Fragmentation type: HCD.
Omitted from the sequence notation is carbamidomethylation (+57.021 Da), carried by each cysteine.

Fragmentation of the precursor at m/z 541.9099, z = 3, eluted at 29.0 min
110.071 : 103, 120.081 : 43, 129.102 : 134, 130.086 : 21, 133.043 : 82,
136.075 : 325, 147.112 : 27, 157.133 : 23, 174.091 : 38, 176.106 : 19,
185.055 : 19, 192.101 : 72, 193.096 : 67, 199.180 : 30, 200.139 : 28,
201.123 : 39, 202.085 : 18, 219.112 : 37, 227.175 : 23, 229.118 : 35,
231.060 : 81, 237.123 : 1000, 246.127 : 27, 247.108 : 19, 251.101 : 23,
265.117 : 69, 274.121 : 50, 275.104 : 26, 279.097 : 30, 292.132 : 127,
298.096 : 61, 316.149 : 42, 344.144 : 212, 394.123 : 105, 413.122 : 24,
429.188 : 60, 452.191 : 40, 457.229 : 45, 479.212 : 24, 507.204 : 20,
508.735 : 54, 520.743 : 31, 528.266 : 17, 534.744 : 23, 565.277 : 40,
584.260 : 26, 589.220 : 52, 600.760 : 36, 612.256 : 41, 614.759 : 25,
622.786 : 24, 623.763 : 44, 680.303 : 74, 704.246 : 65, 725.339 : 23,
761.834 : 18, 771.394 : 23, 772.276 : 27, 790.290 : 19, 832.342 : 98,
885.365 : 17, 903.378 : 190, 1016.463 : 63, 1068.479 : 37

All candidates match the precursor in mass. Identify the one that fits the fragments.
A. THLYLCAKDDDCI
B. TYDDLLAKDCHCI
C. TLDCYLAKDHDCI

TYDDLLAKDCHCI, candidate B. Matching the b and y ions to the spectrum gives 2 for A, 14 for B and 2 for C.

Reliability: secure
Fragment assignments:
110.071,immonium H
133.043,immonium C(cam)
136.075,immonium Y
199.180,internal-LL-CO
200.139,internal-AK
201.123,internal-DL-CO
227.175,internal-LL
229.118,internal-DL
231.060,internal-DD
237.123,a2+
247.108,b2-H2O+
251.101,internal-YD-CO
265.117,b2+
274.121,y2-H2O+
279.097,internal-YD
292.132,y2+
298.096,internal-CH
344.144,internal-DDL
394.123,internal-YDD
413.122,internal-DCH
429.188,y3+
452.191,y7++
457.229,internal-DDLL
507.204,internal-YDDL
508.735,y8++
565.277,y9++
589.220,y4+
622.786,y10++
680.303,y11++
704.246,y5+
761.834,y12++
832.342,y6+
885.365,y7-H2O+
903.378,y7+
1016.463,y8+